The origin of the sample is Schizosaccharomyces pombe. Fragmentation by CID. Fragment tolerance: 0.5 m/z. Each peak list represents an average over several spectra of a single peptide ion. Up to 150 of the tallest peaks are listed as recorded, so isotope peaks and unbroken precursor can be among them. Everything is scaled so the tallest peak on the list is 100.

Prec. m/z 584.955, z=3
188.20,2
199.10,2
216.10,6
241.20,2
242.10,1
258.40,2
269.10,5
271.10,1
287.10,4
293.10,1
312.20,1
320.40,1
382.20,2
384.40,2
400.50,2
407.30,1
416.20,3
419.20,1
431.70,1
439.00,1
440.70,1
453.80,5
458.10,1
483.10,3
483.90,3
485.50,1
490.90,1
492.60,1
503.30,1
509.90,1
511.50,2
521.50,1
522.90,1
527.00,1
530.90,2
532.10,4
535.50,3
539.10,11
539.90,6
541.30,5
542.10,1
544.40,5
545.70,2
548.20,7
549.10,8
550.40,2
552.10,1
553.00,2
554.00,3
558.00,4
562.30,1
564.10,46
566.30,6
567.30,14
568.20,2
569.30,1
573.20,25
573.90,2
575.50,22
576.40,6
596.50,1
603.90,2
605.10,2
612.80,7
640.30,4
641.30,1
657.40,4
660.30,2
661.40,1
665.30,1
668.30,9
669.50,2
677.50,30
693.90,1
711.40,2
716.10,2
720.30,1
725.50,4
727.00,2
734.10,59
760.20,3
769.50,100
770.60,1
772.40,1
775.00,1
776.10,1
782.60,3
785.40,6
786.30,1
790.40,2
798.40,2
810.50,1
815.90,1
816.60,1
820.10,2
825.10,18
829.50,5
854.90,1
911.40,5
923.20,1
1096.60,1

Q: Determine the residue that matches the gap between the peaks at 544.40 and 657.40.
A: Observed 113.00, residue mass 113.08, matched to leucine or isoleucine (L/I).

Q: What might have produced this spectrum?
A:
1) NTALEEEHGDLQQIR (99%)

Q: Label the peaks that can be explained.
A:
y3	416.20
y4	544.40
y5	657.40
y7	829.50
y10^2+	612.80
y11^2+	677.50
y12^2+	734.10
y13^2+	769.50
y14^2+	820.10
b2	216.10
b3	287.10
y11-H2O^2+	668.30
b3-H2O	269.10

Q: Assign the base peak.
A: The peak at m/z 769.50 comes from y13^2+, that is, the last 13 residues (ALEEEHGDLQQIR), charge 2+.